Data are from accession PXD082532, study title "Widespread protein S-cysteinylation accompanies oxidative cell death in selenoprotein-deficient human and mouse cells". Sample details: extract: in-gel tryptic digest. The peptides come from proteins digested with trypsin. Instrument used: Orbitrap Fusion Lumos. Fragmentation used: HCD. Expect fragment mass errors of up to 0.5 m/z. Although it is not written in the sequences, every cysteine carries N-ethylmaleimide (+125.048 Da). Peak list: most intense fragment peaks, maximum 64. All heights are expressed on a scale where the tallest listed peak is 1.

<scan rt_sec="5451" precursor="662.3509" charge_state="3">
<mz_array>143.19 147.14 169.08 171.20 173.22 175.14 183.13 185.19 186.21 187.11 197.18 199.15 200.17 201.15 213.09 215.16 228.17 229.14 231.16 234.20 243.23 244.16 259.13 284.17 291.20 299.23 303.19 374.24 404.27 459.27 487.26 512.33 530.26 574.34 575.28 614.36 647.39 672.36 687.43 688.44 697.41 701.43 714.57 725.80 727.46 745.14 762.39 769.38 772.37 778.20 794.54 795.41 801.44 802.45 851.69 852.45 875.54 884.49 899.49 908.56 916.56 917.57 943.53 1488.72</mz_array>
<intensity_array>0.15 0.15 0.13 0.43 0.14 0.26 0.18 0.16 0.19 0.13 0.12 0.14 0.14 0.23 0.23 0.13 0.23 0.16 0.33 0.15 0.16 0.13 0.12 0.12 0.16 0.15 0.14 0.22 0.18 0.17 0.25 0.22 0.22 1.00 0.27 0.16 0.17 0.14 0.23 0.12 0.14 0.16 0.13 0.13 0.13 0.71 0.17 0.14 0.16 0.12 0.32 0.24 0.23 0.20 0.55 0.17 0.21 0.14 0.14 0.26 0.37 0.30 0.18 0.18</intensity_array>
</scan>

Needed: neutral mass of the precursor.
From (m/z − 1.00728) × 3 we get 1984.031 Da.

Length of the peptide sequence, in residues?
18 amino acid residues.

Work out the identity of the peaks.
147.14 y1 +K
234.20 y2 +S
291.20 y3 +G
404.27 y4 +I
647.39 y6 +KD
762.39 y7 +D
875.54 y8 +L
701.43 y12++
1488.72 y13 +S
745.14 y13++
794.54 y14++ +V
530.26 y14+++
851.69 y15++ +N
943.53 y17++ +AL
171.20 b2 +VA
284.17 b3 +L
143.19 a2

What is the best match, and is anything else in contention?
VALNVSCANLLDKDIGSK
Confidence in the match: almost certain, 99%

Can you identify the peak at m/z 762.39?
The annotation at m/z 762.39 is y7, which stands for the last 7 residues (DKDIGSK), charge 1+.